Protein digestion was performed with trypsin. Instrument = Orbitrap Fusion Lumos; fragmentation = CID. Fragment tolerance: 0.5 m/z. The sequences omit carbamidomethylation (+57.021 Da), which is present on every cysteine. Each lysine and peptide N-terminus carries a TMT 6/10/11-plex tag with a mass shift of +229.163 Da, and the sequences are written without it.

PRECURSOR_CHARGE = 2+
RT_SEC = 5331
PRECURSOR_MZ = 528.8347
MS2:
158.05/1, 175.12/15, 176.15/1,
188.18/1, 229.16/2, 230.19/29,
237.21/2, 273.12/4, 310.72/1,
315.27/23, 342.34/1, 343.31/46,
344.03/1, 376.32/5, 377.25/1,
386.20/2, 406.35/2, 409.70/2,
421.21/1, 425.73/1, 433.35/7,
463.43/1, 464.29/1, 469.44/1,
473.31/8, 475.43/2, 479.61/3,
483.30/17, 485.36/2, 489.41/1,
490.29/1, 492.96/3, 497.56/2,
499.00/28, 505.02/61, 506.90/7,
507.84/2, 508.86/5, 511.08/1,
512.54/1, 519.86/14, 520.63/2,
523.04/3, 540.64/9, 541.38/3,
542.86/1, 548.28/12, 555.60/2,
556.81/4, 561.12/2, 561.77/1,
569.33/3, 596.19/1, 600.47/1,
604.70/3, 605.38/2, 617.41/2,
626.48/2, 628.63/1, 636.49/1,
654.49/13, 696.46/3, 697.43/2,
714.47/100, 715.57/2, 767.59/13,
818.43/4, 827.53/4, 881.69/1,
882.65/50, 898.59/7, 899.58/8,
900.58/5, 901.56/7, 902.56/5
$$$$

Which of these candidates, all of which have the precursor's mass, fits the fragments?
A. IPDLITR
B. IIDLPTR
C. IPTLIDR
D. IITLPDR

C, which is IPTLIDR. A count of matched b and y ions gives 6 for A, 4 for B, 8 for C and 5 for D.

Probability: 0.98
Annotated peaks:
mz,ion
175.12,y1
273.12,y2-NH3
315.27,a1
343.31,b1
519.86,parent-H2O++
541.38,b3
617.41,y5
626.48,a4
654.49,b4
696.46,y6-H2O
714.47,y6
715.57,y6 isotope
767.59,b5
882.65,b6